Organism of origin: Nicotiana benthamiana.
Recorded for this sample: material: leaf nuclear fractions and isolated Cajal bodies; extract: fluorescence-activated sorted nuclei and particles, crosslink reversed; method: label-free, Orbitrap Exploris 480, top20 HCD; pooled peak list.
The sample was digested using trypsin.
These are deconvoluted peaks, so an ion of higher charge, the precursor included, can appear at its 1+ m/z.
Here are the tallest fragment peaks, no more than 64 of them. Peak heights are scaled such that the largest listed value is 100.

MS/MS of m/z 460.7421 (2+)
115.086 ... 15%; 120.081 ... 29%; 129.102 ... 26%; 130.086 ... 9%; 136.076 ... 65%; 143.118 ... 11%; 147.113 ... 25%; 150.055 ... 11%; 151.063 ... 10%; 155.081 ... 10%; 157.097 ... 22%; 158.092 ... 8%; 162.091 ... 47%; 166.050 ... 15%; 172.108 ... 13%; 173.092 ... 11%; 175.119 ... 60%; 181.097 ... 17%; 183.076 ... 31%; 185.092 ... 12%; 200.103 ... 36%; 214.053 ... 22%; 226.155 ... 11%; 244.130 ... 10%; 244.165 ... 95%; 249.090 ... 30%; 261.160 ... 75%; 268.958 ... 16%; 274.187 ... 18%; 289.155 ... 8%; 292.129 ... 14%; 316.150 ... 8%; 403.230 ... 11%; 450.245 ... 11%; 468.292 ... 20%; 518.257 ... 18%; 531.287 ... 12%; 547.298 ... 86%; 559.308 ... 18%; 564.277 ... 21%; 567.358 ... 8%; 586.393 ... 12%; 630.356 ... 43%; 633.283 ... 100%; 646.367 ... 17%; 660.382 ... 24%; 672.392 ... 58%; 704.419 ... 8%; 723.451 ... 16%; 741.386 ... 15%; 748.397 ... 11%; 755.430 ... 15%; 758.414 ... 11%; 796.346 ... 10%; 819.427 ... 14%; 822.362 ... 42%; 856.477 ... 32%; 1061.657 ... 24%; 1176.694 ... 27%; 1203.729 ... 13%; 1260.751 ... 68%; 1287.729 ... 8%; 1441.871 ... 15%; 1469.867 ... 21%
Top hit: TM[+15.9949]LDSIPK
Confidence in the match: 99%
Other possibilities: n/a
Mods: oxidation on M2
Chemical formula: C39H69N9O14S
Mass error: +1.3 ppm
Explained intensity: 20%
Stretches of unproven order: D4-I6
Assigned peaks: 244.165 = y2, 672.392 = y6, 249.090 = b2, 129.102 = y1-H2O, 147.113 = y1, 559.308 = y5, 755.430 = y7-CH4SO, 819.427 = y7, 185.092 = b2-CH4SO, 226.155 = y2-H2O, 130.086 = y1-NH3